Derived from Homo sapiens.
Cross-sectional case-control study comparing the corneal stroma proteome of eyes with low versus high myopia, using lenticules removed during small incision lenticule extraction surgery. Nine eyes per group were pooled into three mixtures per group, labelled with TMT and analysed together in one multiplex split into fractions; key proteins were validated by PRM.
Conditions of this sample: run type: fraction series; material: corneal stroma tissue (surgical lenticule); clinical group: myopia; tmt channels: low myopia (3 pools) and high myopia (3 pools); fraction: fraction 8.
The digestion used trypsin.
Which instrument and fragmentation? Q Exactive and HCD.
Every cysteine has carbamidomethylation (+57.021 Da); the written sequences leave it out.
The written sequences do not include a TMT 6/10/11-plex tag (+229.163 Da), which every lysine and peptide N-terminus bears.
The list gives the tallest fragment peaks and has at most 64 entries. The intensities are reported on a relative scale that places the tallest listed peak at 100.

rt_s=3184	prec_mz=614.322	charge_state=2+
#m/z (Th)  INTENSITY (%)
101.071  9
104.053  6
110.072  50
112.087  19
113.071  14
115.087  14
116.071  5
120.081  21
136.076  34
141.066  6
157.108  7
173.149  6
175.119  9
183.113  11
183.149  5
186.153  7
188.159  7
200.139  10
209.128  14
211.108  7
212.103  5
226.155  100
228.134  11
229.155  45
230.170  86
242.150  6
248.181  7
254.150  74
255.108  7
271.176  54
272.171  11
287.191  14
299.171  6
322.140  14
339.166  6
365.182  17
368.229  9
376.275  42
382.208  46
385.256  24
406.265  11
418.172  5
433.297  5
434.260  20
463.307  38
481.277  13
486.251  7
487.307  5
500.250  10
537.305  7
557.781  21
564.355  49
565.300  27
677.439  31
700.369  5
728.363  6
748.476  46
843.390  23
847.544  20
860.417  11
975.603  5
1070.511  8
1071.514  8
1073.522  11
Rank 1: GFMYDRPL
Chance of being right: 0.99
Modified residues: only the fixed ones
Matched intensity: 30%
Bond coverage: 6 of 7
Protein match: Collagen alpha-3(VI) chain (COL6A3, P12111)
Residues: 1999-2006
Neutral mass: 1226.629 Da
Fragment assignments: 230.170 is intact tag | 229.155 is y2 | 136.076 is imm Y | 565.300 is b3 | 385.256 is y3 | 843.390 is b5 | 120.081 is imm F | 434.260 is b2 | 112.087 is imm R-NH3 | 287.191 is b1 | 406.265 is a2 | 500.250 is b6^2 | 368.229 is y3-NH3 | 537.305 is a3 | 728.363 is b4 | 104.053 is imm M | 700.369 is a4